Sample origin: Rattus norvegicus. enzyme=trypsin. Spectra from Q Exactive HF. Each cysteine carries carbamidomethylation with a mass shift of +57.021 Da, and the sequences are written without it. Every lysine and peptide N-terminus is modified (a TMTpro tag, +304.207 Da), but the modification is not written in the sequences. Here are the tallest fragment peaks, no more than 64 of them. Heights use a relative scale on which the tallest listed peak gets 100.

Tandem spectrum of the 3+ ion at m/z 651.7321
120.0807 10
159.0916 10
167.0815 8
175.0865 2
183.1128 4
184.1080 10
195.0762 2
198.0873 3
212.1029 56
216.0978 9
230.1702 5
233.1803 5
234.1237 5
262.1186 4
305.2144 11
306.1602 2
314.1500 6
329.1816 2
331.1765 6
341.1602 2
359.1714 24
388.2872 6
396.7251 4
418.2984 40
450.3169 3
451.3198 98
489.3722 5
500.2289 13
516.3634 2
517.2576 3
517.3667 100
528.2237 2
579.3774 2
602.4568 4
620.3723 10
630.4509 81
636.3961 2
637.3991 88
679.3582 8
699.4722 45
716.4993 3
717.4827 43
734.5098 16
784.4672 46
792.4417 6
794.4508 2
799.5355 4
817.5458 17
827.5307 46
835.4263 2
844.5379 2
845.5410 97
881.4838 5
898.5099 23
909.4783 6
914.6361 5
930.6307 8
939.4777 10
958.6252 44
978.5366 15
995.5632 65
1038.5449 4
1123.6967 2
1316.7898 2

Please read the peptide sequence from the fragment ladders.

Charge 3+ and m/z 651.7321 put the neutral mass of the precursor at 1952.174 Da.

Reading from the C-terminal end, the y series starts at water plus a proton (19.018):
y1 451.3198: +432.3020 = K(+304.21)
y2 637.3991: +186.0793 = W
y3 784.4672: +147.0681 = F
y4 898.5099: +114.0427 = N
y5 995.5632: +97.0533 = P
From the last y ion to the intact peptide (MH+): 957.62 = an unread stretch

The b series is read from the N-terminus and starts from a proton (1.007):
b1 418.2984: +417.2911 = L/I with the terminal +304.21
b2 517.3667: +99.0683 = V
b3 630.4509: +113.0842 = L/I
b4 717.4827: +87.0318 = S
b5 845.5410: +128.0583 = Q
b6 958.6252: +113.0842 = L/I
b? 1316.7898: +358.1646 = an unread stretch
From the final b ion to the whole peptide (MH+ minus water): 618.38 = tentatively K(+304.21) + W, order unknown

With a calculated mass of 1952.174 Da, LVLSQLPNFWK is the matched peptide. Caveat: nothing in these steps tells L from I.

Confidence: 99%
Assigned peaks: immonium F = 120.0807, immonium W = 159.0916, internal-PN-CO = 184.1080, internal-SQ-H2O = 198.0873, internal-PN = 212.1029, internal-SQ = 216.0978, internal-NF-CO = 234.1237, internal-NF = 262.1186, intact tag = 305.2144, internal-LSQ = 329.1816, internal-PNF = 359.1714, b1 = 418.2984, y1 = 451.3198, a2 = 489.3722, b2 = 517.3667, a3 = 602.4568, y2-NH3 = 620.3723, b3 = 630.4509, y2 = 637.3991, b4-H2O = 699.4722, b4 = 717.4827, y3 = 784.4672, a5 = 817.5458, b5-H2O = 827.5307, b5 = 845.5410, y4-NH3 = 881.4838, y4 = 898.5099, a6 = 930.6307, b6 = 958.6252, y5-NH3 = 978.5366, y5 = 995.5632, b9 = 1316.7898